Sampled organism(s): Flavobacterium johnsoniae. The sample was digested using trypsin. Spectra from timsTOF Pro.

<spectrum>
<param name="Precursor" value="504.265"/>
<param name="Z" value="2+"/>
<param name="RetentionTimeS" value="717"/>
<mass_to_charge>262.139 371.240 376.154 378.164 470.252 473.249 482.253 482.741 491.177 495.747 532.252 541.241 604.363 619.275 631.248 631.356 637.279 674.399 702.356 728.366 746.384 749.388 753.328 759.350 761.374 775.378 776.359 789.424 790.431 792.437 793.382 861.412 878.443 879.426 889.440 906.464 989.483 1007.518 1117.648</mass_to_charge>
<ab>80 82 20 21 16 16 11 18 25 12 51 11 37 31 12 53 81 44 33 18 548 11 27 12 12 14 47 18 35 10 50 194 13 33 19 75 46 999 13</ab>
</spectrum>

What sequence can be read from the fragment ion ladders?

Since the precursor at m/z 504.265 has charge 2+, its neutral mass is 1006.515 Da.

y fragments, read from the C-terminus, starting with one water and one proton (19.018):
y2 262.139: +243.121 = a gap consistent with D + K, or R + S
y ion 637.279: +375.140 = a gap, not read here
y ion 793.382: +156.103 = R
y ion 906.464: +113.082 = L/I
Spacing between the final y ion and MH+: 101.06 = T

b ladder, read from the N-terminal end, beginning with a proton (1.007):
b ion 371.240: +370.233 = a gap, not read here
b ion 631.356: +260.116 = a gap consistent with L/I + M(+15.99), or P + Y
b ion 746.384: +115.028 = D
b ion 861.412: +115.028 = D
From: last b ion; to: whole peptide (MH+ - H2O); difference: 128.10 = K

From these steps alone: TLR<gap 260.116>DDK. Leu and Ile weigh the same, so both are written L.

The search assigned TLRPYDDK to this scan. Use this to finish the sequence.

260.116 Da is PY, whose residues add up to 260.116.
Whole peptide: calculated 1006.508 Da, measured 1006.515.

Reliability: high
Peak labels: y2 +DK 262.139 | y5 +PYD 637.279 | y6 +R 793.382 | y7 +L 906.464 | b3 +TLR 371.240 | b5 +PY 631.356 | b6 +D 746.384 | b7 +D 861.412 | y5-H2O 619.275 | y6-H2O 775.378 | y6-NH3 776.359 | y7-NH3 889.440 | b6-H2O 728.366 | precursor-NH3(2+) 495.747 | precursor 1007.518 | int PYDD 491.177 | int RPYD 532.252